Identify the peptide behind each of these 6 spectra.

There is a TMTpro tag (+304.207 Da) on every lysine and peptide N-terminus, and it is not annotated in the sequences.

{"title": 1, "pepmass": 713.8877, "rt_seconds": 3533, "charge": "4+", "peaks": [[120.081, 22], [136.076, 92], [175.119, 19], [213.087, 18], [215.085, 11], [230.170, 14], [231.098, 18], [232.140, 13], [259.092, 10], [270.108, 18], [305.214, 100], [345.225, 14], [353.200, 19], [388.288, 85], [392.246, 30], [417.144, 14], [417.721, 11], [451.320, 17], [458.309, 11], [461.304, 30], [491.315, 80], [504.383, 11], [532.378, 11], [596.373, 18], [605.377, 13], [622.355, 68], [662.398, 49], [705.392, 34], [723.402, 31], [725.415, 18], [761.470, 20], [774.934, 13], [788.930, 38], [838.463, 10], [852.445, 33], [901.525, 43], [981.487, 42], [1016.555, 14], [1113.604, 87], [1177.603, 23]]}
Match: SVMTEEYKVPDGM[Oxidation]VGFIIGR (very strong)
Modified residues: oxidation on M13 | Formula: C115[13C]14H208N26[15N]4O37S2 | From protein: Far upstream element-binding protein 1 (FUBP1, Q96AE4) | Observed mass: 2851.522 Da | Residues whose order the peaks leave open: Y7-K8, P10-M13
Annotated peaks: imm F = 120.081 | imm Y = 136.076 | y1 = 175.119 | internal PD = 213.087 | internal TE = 231.098 | y2 = 232.140 | internal EE = 259.092 | internal PDG = 270.108 | tag ion = 305.214 | y3 = 345.225 | b1 = 392.246 | internal PDGM[Oxidation] = 417.144 | y4 = 458.309 | b2 = 491.315 | internal KV-28 = 504.383 | internal KV = 532.378 | internal YK = 596.373 | y5 = 605.377 | b3 = 622.355 | y6 = 662.398 | b4-18 = 705.392 | b4 = 723.402 | internal EYK = 725.415 | y7 = 761.470 | b8^2 = 788.930 | b9^2 = 838.463 | b5 = 852.445 | y9-64 = 901.525 | b6 = 981.487 | y10-64 = 1016.555 | y11-64 = 1113.604 | y11 = 1177.603

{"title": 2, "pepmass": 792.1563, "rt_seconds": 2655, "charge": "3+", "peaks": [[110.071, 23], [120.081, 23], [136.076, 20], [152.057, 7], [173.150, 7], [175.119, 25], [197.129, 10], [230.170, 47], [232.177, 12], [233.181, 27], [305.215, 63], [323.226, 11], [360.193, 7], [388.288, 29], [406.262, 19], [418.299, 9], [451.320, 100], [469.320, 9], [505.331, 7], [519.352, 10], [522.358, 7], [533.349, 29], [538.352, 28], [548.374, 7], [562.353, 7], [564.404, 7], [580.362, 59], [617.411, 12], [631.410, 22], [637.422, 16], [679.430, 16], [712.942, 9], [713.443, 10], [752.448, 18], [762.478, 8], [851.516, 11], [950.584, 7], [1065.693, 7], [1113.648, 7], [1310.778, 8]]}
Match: TVKQPVYVVDVSK (very strong)
Modified residues: only the fixed ones | Formula: C91[13C]21H187N19[15N]6O29 | From protein: NADH dehydrogenase [ubiquinone] 1 alpha subcomplex subunit 9, mitochondrial (NDUFA9, Q16795) | Observed mass: 2373.447 Da | Residues whose order the peaks leave open: P5-V6
Annotated peaks: imm Y = 136.076 | internal PV = 197.129 | tag ion = 305.215 | internal PVY = 360.193 | b1 = 406.262 | y1 = 451.320 | b3^2 = 469.320 | b2 = 505.331 | b4^2 = 533.349 | y2 = 538.352 | b6^2 = 631.410 | y3 = 637.422 | b7^2 = 712.942 | b7^2+i = 713.443 | y4 = 752.448 | b8^2 = 762.478 | y5 = 851.516 | y6 = 950.584 | b4 = 1065.693 | y7 = 1113.648

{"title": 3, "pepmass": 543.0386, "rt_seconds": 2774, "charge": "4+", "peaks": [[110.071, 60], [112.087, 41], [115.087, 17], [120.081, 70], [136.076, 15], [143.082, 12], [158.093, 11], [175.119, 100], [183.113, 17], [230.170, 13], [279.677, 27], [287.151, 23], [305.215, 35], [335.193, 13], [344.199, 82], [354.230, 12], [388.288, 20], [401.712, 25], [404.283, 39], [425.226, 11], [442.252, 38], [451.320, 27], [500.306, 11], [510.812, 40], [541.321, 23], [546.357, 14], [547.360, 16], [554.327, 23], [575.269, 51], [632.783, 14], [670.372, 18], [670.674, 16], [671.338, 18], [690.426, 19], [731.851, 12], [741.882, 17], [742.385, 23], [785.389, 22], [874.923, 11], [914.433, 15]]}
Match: VFRVVDSMEDEVQRR (very strong)
Modified residues: only the fixed ones | Formula: C86[13C]7H154N26[15N]2O29S | From protein: Phenylalanine--tRNA ligase alpha subunit (FARSA, Q9Y285) | Observed mass: 2168.125 Da | Residues whose order the peaks leave open: F2-R3, M8-E9, V12-R14
Annotated peaks: imm R-17 = 112.087 | imm F = 120.081 | y1-17 = 158.093 | y1 = 175.119 | y4^2 = 279.677 | tag ion = 305.215 | y5-18^2 = 335.193 | y5^2 = 344.199 | b3^2 = 354.230 | y6^2 = 401.712 | b1 = 404.283 | y3-17 = 442.252 | b6^2 = 510.812 | y4-17 = 541.321 | b7^2 = 554.327 | y9^2 = 575.269 | y10^2 = 632.783 | b3-17 = 690.426 | y12^2 = 731.851 | b10^2 = 741.882 | b10^2+i = 742.385 | y6-17 = 785.389 | y14-17^2 = 874.923 | y7-17 = 914.433

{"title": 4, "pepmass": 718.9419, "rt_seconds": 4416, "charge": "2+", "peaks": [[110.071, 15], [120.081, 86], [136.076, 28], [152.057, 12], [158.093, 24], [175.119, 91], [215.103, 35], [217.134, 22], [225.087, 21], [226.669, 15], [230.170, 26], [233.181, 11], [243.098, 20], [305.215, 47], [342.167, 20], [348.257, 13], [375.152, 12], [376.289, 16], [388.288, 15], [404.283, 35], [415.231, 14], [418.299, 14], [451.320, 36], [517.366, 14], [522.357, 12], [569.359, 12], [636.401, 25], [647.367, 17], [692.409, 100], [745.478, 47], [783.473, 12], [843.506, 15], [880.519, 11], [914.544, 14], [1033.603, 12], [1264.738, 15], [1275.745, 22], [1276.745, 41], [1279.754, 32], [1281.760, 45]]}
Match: VLLDIFTGVR (strong)
Modified residues: only the fixed ones | Formula: C61[13C]7H114N14[15N]2O17 | From protein: DNA ligase 3 (LIG3, P49916) | Observed mass: 1435.869 Da | Residues whose order the peaks leave open: L3-D4, I5-V9
Annotated peaks: imm F = 120.081 | y1-17 = 158.093 | y1 = 175.119 | tag ion = 305.215 | a1 = 376.289 | b1 = 404.283 | y4-17 = 415.231 | b2 = 517.366 | y6 = 692.409 | b4 = 745.478 | y9 = 1033.603

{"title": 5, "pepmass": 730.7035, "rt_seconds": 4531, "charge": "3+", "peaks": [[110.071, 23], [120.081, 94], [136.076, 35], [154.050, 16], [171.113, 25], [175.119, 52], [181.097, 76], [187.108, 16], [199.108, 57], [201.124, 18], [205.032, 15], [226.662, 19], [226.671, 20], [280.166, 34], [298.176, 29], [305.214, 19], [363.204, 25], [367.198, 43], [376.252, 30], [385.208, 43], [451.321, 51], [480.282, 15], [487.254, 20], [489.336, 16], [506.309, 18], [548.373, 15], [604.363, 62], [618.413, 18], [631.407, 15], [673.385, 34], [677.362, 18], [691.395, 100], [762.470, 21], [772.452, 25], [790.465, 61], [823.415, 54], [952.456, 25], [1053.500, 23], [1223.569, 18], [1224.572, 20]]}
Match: ALDSVISM[Oxidation]TEGMEAFLR (very strong)
Modified residues: oxidation on M8 | Formula: C88[13C]7H157N21[15N]2O31S2 | From protein: Protein virilizer homolog (VIRMA, Q69YN4) | Observed mass: 2189.089 Da | Residues whose order the peaks leave open: I6-M8, G11-E13, A14-L16
Annotated peaks: imm F = 120.081 | y1 = 175.119 | internal SV = 187.108 | internal IS = 201.124 | tag ion = 305.214 | b1 = 376.252 | b2 = 489.336 | y4 = 506.309 | b3 = 604.363 | b4-18 = 673.385 | b4 = 691.395 | a5 = 762.470 | b5-18 = 772.452 | b5 = 790.465 | y7 = 823.415 | y8 = 952.456 | y9 = 1053.500 | y11-64 = 1223.569 | y11-64+i = 1224.572

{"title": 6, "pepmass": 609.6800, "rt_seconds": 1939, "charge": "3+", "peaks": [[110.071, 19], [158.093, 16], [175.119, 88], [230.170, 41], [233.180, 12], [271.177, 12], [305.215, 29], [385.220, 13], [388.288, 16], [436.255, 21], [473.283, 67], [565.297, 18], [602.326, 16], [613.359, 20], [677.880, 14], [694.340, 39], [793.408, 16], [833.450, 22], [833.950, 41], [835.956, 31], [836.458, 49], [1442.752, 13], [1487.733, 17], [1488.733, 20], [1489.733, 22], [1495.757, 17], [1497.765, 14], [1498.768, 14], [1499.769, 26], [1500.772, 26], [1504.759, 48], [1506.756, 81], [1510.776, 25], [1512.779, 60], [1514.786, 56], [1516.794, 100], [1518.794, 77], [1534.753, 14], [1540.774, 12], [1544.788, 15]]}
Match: MEEVKEANIR (very strong)
Modified residues: only the fixed ones | Formula: C66[13C]14H137N17[15N]4O24S | From protein: Poly [ADP-ribose] polymerase 1 (PARP1, P09874) | Observed mass: 1826.018 Da | Residues whose order the peaks leave open: A7-I9
Annotated peaks: y1-17 = 158.093 | y1 = 175.119 | y2-17 = 271.177 | tag ion = 305.215 | y3-17 = 385.220 | b1 = 436.255 | y4 = 473.283 | b2 = 565.297 | y5 = 602.326 | b5^2 = 613.359 | b6^2 = 677.880 | b3 = 694.340 | b4 = 793.408

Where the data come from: Sample from Homo sapiens. Sample details: strain: LNCaP; material: nuclear lysate. Protease used: trypsin. How were the spectra acquired? On Orbitrap Exploris 480, using HCD.